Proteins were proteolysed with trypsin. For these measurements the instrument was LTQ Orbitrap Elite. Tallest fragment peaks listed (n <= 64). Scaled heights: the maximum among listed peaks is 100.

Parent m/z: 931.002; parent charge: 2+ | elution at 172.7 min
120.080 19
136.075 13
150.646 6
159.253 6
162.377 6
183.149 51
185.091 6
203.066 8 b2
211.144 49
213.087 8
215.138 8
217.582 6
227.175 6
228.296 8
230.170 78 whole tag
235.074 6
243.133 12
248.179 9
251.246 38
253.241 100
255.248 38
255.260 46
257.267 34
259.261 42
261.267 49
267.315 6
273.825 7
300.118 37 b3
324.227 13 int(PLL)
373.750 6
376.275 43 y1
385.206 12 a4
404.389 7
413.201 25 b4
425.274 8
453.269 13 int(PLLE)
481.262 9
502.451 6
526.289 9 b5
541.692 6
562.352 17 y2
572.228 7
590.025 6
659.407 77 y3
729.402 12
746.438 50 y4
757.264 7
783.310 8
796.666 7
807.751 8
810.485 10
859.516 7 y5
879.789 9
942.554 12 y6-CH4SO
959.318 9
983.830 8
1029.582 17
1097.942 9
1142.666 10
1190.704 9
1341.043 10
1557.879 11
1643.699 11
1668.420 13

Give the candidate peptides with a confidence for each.
SDPLLEISM[+15.9949]ISPWK[+229.1629]
Conf.: confident
Not ruled out: none

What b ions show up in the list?
b2, b3, b4 and b5.

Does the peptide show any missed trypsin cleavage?
Missed cleavages: none.